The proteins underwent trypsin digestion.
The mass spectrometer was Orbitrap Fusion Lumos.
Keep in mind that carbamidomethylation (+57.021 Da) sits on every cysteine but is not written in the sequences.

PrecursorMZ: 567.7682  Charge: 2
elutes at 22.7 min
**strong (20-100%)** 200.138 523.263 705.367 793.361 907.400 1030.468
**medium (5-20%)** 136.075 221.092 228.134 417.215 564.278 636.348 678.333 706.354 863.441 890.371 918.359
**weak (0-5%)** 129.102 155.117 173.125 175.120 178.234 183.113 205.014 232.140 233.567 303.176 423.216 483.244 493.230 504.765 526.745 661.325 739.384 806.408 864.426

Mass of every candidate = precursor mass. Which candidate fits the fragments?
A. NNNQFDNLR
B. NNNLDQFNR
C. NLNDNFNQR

C - NLNDNFNQR.

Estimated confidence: secure
Ion assignments: 175.120 = y1, 200.138 = a2, 228.134 = b2, 303.176 = y2, 417.215 = y3, 564.278 = y4, 678.333 = y5, 793.361 = y6, 890.371 = y7-NH3, 907.400 = y7